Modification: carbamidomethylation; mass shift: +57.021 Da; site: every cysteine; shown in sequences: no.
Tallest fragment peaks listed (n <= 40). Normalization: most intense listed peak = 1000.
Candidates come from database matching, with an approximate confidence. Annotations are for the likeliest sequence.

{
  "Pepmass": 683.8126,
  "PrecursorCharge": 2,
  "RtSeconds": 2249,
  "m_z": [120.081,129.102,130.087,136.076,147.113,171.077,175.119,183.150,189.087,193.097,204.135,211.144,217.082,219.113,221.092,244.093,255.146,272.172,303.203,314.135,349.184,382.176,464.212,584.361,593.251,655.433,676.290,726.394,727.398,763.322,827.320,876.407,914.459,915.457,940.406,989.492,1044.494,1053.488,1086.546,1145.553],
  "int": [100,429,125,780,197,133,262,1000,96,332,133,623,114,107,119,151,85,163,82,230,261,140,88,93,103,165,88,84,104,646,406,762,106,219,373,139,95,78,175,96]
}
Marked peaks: 175.12 y1, 349.18 y3, 464.21 y4, 593.25 y5, 827.32 y7, 940.41 y8, 1053.49 y9, 217.08 b2, 314.14 b3, 676.29 y6-CH4SO, 763.32 y7-CH4SO, 876.41 y8-CH4SO, 989.49 y9-CH4SO, 1086.55 y10-CH4SO, 189.09 a2
Call: TDPIISM(ox)EDSSR 0.99
Chemical formula: C54H91N15O24S
Intensity explained: 40%
Source protein: OmpA family protein (TDE_2148, Q73KR9)
Order not shown by the fragments: T1-D2, S6-M7

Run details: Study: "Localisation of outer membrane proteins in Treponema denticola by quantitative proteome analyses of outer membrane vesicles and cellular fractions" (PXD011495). Derived from Treponema denticola ATCC 35405. The sample: strain: ATCC 35405. Enzyme: trypsin. Recorded with HCD fragmentation (instrument: Q Exactive).